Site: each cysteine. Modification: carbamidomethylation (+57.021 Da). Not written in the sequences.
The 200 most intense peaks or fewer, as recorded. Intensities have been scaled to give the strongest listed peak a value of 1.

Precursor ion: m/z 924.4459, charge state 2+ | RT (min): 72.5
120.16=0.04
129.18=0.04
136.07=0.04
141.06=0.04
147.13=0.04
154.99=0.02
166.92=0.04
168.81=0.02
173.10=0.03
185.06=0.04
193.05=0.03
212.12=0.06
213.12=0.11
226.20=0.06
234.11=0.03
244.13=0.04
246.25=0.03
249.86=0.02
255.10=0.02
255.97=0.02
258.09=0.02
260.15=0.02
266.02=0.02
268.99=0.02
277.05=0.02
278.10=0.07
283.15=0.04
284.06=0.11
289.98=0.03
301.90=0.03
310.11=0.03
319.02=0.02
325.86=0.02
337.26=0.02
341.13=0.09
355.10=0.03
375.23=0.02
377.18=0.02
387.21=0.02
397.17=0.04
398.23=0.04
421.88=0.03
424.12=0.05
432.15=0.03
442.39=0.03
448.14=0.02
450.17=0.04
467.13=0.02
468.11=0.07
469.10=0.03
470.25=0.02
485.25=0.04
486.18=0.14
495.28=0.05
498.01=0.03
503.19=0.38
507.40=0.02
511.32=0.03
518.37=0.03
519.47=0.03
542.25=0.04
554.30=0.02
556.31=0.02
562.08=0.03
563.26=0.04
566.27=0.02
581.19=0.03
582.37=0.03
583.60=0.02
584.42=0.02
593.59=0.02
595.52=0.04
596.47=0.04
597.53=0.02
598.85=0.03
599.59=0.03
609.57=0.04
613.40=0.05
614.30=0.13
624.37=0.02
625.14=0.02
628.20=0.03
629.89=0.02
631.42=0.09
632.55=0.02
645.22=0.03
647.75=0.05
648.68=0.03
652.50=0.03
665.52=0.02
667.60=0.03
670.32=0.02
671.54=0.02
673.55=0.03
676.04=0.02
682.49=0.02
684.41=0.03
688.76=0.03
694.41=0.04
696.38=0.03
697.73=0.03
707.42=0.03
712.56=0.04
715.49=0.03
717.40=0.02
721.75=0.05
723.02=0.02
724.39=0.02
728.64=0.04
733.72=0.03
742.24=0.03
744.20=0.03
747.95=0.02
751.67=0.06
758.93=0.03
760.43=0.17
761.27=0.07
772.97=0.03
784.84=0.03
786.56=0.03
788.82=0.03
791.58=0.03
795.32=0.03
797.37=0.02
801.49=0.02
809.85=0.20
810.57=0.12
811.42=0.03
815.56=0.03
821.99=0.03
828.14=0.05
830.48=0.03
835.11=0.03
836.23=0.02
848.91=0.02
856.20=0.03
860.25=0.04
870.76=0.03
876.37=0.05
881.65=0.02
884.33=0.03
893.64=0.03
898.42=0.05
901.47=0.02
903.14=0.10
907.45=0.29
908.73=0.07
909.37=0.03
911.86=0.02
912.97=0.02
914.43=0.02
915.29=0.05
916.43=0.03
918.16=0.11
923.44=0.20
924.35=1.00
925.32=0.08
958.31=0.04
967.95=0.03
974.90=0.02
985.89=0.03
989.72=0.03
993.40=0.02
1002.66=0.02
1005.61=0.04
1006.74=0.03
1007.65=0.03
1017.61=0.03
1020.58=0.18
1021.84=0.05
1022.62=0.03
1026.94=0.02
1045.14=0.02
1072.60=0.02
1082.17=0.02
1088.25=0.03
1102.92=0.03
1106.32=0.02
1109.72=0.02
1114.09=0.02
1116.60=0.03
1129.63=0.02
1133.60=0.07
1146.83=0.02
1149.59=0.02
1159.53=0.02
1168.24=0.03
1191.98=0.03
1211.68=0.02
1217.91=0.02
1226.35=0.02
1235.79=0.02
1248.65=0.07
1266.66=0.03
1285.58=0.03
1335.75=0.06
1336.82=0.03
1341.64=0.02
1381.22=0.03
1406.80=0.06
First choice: GTAPDASDLLFEQPQMK - near certain, 99%
PTMs: none
Calculated monoisotopic mass: 1846.8771 Da
Bond coverage: 12 of 16
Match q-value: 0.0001
Order not shown by the fragments: G1-A3, P4-D5, P14-Q15
Peak assignments: 147.13: y1+, 278.10: y2+, 503.19: y4+, 631.42: y5+, 760.43: y6+, 907.45: y7+, 1020.58: y8+, 1133.60: y9+, 1248.65: y10+, 1335.75: y11+, 1406.80: y12+, 809.85: y14++, 442.39: b5+, 715.49: b8+, 129.18: y1-H2O+, 486.18: y4-NH3+, 613.40: y5-H2O+, 614.30: y5-NH3+, 1116.60: y9-NH3+, 141.06: b2-H2O+, 212.12: b3-H2O+, 424.12: b5-H2O+, 495.28: b6-H2O+, 582.37: b7-H2O+, 120.16: Imm-F, 632.55: y5+ iso1, 761.27: y6+ iso1, 1336.82: y11+ iso1

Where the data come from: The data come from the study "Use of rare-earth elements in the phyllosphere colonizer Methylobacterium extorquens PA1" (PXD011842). Species: Methylorubrum extorquens PA1. Experimental condition: strain: PA1; material: bacterial cells; setting: in planta (Arabidopsis thaliana phyllosphere). Enzyme used for proteolysis: trypsin. Acquisition: HCD on Orbitrap Fusion. Fragment masses are of low resolution, good to about 0.5 m/z.